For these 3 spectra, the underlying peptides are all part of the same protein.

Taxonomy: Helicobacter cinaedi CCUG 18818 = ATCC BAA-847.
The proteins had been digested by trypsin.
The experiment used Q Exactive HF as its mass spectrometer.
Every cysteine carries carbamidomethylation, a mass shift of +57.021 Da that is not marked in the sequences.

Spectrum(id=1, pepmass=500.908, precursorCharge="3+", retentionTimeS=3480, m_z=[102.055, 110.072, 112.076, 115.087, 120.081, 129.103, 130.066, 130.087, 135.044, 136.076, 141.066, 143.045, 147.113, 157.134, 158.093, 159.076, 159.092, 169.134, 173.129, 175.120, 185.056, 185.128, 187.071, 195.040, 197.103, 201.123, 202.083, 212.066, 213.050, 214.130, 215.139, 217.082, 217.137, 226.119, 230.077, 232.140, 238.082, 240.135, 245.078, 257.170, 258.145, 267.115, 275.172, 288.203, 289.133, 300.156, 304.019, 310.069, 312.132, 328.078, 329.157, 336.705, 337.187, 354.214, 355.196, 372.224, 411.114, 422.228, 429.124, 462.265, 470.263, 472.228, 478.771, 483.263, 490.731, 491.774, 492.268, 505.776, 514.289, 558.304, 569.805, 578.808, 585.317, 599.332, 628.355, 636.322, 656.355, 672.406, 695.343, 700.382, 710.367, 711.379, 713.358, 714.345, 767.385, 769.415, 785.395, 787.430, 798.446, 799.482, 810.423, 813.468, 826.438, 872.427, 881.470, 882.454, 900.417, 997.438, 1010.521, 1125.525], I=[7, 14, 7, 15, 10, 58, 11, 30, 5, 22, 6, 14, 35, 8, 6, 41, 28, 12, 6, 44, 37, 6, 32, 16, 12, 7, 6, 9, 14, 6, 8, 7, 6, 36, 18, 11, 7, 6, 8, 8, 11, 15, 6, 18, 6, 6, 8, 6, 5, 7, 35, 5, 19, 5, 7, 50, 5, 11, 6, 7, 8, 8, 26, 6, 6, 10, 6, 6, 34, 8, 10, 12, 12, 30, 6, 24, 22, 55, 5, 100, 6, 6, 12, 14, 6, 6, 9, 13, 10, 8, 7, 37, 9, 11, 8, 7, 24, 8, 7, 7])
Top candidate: DNDEALREWPQK [high]
Fragment assignments: immonium E = 102.055, y1-H2O = 129.103, y1-NH3 = 130.087, y1 = 147.113, immonium W = 159.092, a2 = 202.083, b2-H2O = 212.066, b2-NH3 = 213.050, b2 = 230.077, y2-NH3 = 258.145, y2 = 275.172, b3-NH3 = 328.078, y3-H2O = 354.214, y3-NH3 = 355.196, y3 = 372.224, y6²⁺ = 422.228, int(REW) = 472.228, y7²⁺ = 478.771, y8-NH3²⁺ = 505.776, y8²⁺ = 514.289, y4 = 558.304, y9-H2O²⁺ = 569.805, y9²⁺ = 578.808, int(LREW) = 585.317, y10²⁺ = 636.322

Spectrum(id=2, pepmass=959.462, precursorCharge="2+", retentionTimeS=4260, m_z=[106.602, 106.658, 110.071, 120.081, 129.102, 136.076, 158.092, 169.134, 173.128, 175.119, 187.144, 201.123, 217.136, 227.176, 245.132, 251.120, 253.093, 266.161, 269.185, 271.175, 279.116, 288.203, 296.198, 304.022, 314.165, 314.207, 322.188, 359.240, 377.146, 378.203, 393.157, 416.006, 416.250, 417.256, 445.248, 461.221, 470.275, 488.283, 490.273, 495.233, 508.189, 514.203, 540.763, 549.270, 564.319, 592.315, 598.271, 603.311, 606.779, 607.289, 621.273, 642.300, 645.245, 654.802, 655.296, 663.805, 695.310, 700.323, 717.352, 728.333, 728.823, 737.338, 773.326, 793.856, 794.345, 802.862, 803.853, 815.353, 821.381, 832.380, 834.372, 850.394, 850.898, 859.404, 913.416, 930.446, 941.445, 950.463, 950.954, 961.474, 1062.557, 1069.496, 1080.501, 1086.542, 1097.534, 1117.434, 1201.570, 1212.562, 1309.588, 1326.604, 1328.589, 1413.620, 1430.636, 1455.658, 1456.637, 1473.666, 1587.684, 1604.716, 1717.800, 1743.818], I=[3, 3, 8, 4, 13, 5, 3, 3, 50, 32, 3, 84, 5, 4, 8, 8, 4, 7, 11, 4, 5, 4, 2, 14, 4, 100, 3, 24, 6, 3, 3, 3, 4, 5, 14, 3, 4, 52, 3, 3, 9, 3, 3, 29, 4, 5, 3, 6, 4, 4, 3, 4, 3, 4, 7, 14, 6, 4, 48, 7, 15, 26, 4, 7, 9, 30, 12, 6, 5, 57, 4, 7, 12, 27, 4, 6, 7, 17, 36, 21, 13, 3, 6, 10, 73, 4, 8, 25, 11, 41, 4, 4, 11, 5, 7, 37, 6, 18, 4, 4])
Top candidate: SLLMFNDHKDNDEALR [high]
Fragment assignments: immonium H = 110.071, immonium F = 120.081, y1-NH3 = 158.092, a2 = 173.128, y1 = 175.119, b2 = 201.123, int(LM-CO) = 217.136, int(LL) = 227.176, int(LM) = 245.132, int(MF-CO) = 251.120, int(DH) = 253.093, int(HK) = 266.161, y2-NH3 = 271.175, int(MF) = 279.116, y2 = 288.203, b3-H2O = 296.198, b3 = 314.207, y3 = 359.240, int(FND) = 377.146, int(MFN) = 393.157, a4 = 417.256, b4 = 445.248, y4-H2O = 470.275, y4 = 488.283, int(NDHK) = 495.233, int(MFND) = 508.189, int(FNDH) = 514.203, y9²⁺ = 549.270, a5 = 564.319, b5 = 592.315, y10-NH3²⁺ = 598.271, y5 = 603.311, y10²⁺ = 606.779, y11-H2O²⁺ = 654.802, y11-NH3²⁺ = 655.296, y11²⁺ = 663.805, y6-NH3 = 700.323, y6 = 717.352, y12-H2O²⁺ = 728.333, y12-NH3²⁺ = 728.823, y12²⁺ = 737.338, y13-H2O²⁺ = 793.856, y13-NH3²⁺ = 794.345, y13²⁺ = 802.862, y7-NH3 = 815.353, b7 = 821.381, y7 = 832.380, y14-H2O²⁺ = 850.394, y14-H2O²⁺+i = 850.898, y14²⁺ = 859.404, parent-H2O²⁺ = 950.463, parent-NH3²⁺ = 950.954, y9-NH3 = 1080.501, b9 = 1086.542, y9 = 1097.534, b10 = 1201.570, y10 = 1212.562, y11-NH3 = 1309.588, y11 = 1326.604, b12-NH3 = 1413.620, b12 = 1430.636, y12-H2O = 1455.658, y12-NH3 = 1456.637, y12 = 1473.666, y13-NH3 = 1587.684, y13 = 1604.716, y14 = 1717.800

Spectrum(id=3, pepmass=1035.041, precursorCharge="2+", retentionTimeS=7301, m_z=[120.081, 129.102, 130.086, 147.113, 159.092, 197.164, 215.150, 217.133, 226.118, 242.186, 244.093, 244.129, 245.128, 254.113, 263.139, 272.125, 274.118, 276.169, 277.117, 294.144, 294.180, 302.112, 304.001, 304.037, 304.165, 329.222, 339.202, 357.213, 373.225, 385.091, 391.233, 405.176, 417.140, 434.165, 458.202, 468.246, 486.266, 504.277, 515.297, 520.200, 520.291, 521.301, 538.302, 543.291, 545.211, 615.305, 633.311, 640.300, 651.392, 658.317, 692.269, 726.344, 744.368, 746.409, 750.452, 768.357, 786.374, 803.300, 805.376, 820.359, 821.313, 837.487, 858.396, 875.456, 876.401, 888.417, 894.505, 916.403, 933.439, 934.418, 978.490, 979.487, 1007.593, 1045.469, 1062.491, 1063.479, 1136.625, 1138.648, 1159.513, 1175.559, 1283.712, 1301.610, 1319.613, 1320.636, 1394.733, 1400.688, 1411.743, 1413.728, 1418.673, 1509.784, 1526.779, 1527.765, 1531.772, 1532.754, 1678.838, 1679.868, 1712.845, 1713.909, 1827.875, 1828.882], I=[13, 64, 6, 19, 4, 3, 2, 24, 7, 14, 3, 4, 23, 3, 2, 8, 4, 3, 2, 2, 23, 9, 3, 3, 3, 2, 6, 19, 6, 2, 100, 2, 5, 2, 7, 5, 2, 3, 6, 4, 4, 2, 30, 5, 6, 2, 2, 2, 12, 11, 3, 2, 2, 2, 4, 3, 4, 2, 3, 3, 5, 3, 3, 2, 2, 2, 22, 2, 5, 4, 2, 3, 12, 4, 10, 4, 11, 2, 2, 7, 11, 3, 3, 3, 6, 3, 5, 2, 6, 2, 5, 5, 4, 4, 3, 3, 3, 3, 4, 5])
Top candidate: LKDWDQFEIGSVLFPFK [high]
Fragment assignments: immonium F = 120.081, y1-H2O = 129.102, y1-NH3 = 130.086, y1 = 147.113, immonium W = 159.092, int(FP-CO) = 217.133, b2 = 242.186, int(DQ) = 244.093, int(KD) = 244.129, int(FP) = 245.128, int(DW-CO) = 274.118, y2-H2O = 276.169, int(FE) = 277.117, y2 = 294.180, int(DW) = 302.112, a3 = 329.222, b3-H2O = 339.202, b3 = 357.213, y3 = 391.233, int(QFE) = 405.176, int(DWD) = 417.140, a4 = 515.297, int(DQFE) = 520.200, y4-H2O = 520.291, y4 = 538.302, b4 = 543.291, b5-H2O = 640.300, y5 = 651.392, b5 = 658.317, y6 = 750.452, b6-H2O = 768.357, b6 = 786.374, y7 = 837.487, y8 = 894.505, b7-NH3 = 916.403, b7 = 933.439, y16²⁺ = 978.490, y9 = 1007.593, b8-NH3 = 1045.469, b8 = 1062.491, y10 = 1136.625, b9 = 1175.559, y11 = 1283.712, b11-H2O = 1301.610, b11 = 1319.613, y12-NH3 = 1394.733, b12-H2O = 1400.688, y12 = 1411.743, b12 = 1418.673, y13-NH3 = 1509.784, y13 = 1526.779, b13 = 1531.772, b14 = 1678.838, y14 = 1712.845, y15 = 1827.875, y15+i = 1828.882

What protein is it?
Pyruvate flavodoxin oxidoreductase subunit delta (porD, A0AAI8MLW5).

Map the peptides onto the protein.
LKDWDQFEIGSVLFPFK (4-20), SLLMFNDHKDNDEALR (107-122), DNDEALREWPQK (116-127).

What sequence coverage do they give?
Residues covered: 38; residues in the protein: 134; coverage: 28%.